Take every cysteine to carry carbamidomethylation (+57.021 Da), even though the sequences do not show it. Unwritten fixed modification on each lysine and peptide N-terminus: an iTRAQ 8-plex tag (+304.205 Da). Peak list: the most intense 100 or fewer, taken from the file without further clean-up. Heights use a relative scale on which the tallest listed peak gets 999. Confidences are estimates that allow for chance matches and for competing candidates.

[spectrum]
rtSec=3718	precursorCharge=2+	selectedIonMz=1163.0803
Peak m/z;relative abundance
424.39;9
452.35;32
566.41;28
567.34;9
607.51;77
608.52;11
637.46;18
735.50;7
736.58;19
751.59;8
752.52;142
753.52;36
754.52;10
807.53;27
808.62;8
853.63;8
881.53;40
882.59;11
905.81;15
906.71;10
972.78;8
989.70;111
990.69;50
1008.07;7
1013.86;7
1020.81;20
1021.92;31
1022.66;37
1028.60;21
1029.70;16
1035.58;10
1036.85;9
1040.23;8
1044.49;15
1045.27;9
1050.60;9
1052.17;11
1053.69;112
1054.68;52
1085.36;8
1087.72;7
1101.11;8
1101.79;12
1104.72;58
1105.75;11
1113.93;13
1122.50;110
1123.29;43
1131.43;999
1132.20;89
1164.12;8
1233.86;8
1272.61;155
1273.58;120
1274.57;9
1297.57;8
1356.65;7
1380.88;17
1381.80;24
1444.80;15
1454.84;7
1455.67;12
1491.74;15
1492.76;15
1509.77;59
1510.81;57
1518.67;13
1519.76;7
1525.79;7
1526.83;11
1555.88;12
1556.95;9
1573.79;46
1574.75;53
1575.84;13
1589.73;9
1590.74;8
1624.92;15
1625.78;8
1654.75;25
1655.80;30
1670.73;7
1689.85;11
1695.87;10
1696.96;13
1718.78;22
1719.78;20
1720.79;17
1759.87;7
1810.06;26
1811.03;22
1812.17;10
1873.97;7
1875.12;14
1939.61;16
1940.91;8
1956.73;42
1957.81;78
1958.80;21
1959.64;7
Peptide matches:
1) FNADEFEDM[+15.9949]VAEKR	99%
Monoisotopic mass: 2324.1568 Da
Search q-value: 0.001
Observed mass: 2324.146 Da
Residues whose order the peaks leave open: A3-D4, E7-D8, M9-V10, A11-E12, K13-R14
Labelled peaks:
452.35	b1
566.41	b2
567.34	b2 13C
607.51	y2
608.52	y2 13C
752.52	b4
753.52	b4 13C
807.53	y4
808.62	y4 13C
881.53	b5
882.59	b5 13C
1028.60	b6
1029.70	b6 13C
1053.69	y6
1054.68	y6 13C
1272.61	b8
1273.58	b8 13C
1573.79	y10
1574.75	y10 13C
1718.78	b12
1719.78	b12 13C

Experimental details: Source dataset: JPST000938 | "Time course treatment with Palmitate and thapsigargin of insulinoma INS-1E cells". Organism of origin: Rattus rattus. Digest: trypsin. These are CID spectra acquired on LTQ Orbitrap Velos. MS2 resolution: low (0.5 m/z tolerance).